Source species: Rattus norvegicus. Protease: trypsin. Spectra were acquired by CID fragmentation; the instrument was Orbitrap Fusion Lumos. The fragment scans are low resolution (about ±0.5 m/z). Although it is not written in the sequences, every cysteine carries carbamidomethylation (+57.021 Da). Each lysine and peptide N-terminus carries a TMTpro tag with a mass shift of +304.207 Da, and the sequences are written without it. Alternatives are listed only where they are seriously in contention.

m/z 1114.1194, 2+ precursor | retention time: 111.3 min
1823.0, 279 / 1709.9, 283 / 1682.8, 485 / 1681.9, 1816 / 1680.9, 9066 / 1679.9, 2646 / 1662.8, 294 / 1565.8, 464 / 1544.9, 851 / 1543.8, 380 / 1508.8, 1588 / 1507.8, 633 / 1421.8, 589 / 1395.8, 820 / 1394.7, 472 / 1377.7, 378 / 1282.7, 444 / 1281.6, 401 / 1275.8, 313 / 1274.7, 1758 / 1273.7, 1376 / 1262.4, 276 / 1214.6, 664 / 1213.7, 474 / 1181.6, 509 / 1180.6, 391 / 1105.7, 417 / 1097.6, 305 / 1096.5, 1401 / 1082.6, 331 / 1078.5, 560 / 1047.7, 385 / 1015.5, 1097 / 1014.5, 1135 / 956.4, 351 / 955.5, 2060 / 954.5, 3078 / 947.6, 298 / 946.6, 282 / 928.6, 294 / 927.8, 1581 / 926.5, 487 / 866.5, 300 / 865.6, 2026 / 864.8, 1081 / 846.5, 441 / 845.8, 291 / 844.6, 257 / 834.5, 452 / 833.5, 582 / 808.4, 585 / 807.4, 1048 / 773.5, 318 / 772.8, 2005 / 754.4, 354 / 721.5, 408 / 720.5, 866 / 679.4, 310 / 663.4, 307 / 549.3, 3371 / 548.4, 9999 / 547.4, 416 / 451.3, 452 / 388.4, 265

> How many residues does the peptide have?
The peptide has 14 residues.

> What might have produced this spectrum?
TLCQFPETLLGDPK
Chance of being right: 99%

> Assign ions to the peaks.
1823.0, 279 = ? / 1709.9, 283 = ? / 1682.8, 485 = ? / 1681.9, 1816 = ? / 1680.9, 9066 = ? / 1679.9, 2646 = b12 / 1662.8, 294 = b12-NH3 / 1565.8, 464 = ? / 1544.9, 851 = ? / 1543.8, 380 = ? / 1508.8, 1588 = ? / 1507.8, 633 = b10 / 1421.8, 589 = ? / 1395.8, 820 = ? / 1394.7, 472 = b9 / 1377.7, 378 = b9-NH3 / 1282.7, 444 = ? / 1281.6, 401 = b8 / 1275.8, 313 = ? / 1274.7, 1758 = ? / 1273.7, 1376 = y9 / 1262.4, 276 = ? / 1214.6, 664 = ? / 1213.7, 474 = ? / 1181.6, 509 = ? / 1180.6, 391 = b7 / 1105.7, 417 = ? / 1097.6, 305 = ? / 1096.5, 1401 = ? / 1082.6, 331 = ? / 1078.5, 560 = ? / 1047.7, 385 = y7 / 1015.5, 1097 = ? / 1014.5, 1135 = ? / 956.4, 351 = ? / 955.5, 2060 = b5 isotope / 954.5, 3078 = b5 / 947.6, 298 = ? / 946.6, 282 = y6 / 928.6, 294 = ? / 927.8, 1581 = ? / 926.5, 487 = a5 / 866.5, 300 = ? / 865.6, 2026 = ? / 864.8, 1081 = ? / 846.5, 441 = ? / 845.8, 291 = ? / 844.6, 257 = ? / 834.5, 452 = ? / 833.5, 582 = y5 / 808.4, 585 = b4 isotope / 807.4, 1048 = b4 / 773.5, 318 = ? / 772.8, 2005 = ? / 754.4, 354 = ? / 721.5, 408 = y4 isotope / 720.5, 866 = y4 / 679.4, 310 = b3 / 663.4, 307 = y3 / 549.3, 3371 = y2 isotope / 548.4, 9999 = y2 / 547.4, 416 = ? / 451.3, 452 = y1 / 388.4, 265 = ?

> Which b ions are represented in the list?
b3, b4, b5, b7, b8, b9, b10 and b12.

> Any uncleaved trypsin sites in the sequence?
None were missed.

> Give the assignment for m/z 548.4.
At m/z 548.4: y2, corresponding to the last 2 residues (PK), charge 1+.